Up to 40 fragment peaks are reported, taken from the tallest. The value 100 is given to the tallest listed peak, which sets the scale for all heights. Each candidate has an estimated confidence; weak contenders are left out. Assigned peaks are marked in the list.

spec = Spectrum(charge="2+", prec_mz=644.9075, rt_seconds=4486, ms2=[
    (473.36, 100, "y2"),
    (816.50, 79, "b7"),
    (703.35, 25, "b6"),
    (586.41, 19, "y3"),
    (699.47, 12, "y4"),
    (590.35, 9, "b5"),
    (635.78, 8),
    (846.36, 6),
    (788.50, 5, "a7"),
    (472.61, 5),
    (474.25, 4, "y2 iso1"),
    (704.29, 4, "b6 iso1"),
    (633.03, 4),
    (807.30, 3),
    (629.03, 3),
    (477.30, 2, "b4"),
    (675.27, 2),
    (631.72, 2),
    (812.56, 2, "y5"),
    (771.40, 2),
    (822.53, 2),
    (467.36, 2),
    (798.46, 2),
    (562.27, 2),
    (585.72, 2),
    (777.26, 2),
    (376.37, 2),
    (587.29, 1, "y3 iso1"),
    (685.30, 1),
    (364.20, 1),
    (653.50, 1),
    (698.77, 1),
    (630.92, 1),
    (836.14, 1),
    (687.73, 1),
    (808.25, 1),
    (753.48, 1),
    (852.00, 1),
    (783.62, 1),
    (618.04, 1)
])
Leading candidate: YAELLLIPK[+229.1629] (98%)
Modifications: a TMT 6/10/11-plex tag on K9; Chemical formula: C60[13C]4H106N11[15N]O15; Mass error: -0.1 ppm; Matched intensity: 81%; Backbone bonds with an ion: 4 of 8; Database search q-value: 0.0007; Residues whose order the peaks leave open: Y1-L4, P8-K9

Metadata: The study's record names Homo sapiens and Mus musculus. Recorded for this sample: material: sorted blood reticulocytes; method: TMT multiplexed, SPS-MS3 with FAIMS; fraction: BPRP fraction 10. The proteins were cleaved with trypsin. Fragmentation method: CID. The fragment scans are low resolution (about ±0.5 m/z).